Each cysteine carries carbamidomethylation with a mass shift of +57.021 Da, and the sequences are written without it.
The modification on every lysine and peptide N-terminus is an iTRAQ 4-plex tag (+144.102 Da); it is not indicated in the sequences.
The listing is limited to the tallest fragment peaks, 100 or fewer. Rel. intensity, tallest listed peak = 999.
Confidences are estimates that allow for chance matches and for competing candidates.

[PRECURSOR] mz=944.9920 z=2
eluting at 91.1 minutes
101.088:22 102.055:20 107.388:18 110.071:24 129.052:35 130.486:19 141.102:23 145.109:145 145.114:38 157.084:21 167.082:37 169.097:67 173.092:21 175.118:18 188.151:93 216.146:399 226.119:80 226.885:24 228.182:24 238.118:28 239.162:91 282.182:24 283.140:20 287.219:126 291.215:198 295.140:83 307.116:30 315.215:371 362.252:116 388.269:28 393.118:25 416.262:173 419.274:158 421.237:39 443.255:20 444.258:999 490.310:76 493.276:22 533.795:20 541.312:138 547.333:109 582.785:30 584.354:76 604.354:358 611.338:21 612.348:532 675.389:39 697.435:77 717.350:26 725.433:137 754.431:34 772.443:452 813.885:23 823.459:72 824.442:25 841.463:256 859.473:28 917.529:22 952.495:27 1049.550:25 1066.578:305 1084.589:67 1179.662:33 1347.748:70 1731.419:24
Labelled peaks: {"291.215": "y1 +K", "362.252": "y2 +A", "419.274": "y3 +G", "490.310": "y4 +A", "547.333": "y5 +G", "604.354": "y6 +G", "675.389": "y7 +A", "772.443": "y8 +P", "582.785": "y11^2 +PQS[+79.9663]", "216.146": "b1 +A", "315.215": "b2 +V", "444.258": "b3 +E", "541.312": "b4 +P", "612.348": "b5 +A", "725.433": "b6 +L", "841.463": "y9-H3PO4", "421.237": "y9-H3PO4^2", "1066.578": "y11-H3PO4", "533.795": "y11-H3PO4^2", "1179.662": "y12-H3PO4", "1347.748": "y14-H3PO4", "188.151": "a1", "287.219": "a2", "416.262": "a3", "584.354": "a5", "697.435": "a6", "141.102": "internal PA-CO", "169.097": "internal PA", "226.119": "internal PQ", "282.182": "internal PAL", "283.140": "internal PAGG", "393.118": "internal PQS[+79.9663]", "102.055": "imm. E", "145.109": "cleaved tag"}
Candidate: AVEPALPQS[+79.9663]PAGGAGAK, 0.99
Mods: phosphorylation on S9 | Elemental formula: C74[13C]6H134N21[15N]2O27P | Theoretical neutral mass: 1887.9699 Da | Error: -0.2 ppm | Share of listed intensity explained: 85% | Bonds covered: 14 of 16 | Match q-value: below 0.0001 | Organism: Mus musculus | Precursor neutral mass: 1887.969 Da

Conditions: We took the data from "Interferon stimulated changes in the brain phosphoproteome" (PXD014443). Species sampled: Mus musculus. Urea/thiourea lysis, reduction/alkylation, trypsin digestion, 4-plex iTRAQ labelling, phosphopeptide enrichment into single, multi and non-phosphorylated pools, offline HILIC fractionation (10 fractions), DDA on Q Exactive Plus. Conditions of this sample: material: primary astrocytes; extract: singly phosphorylated peptides; fraction: 2. Digested with trypsin.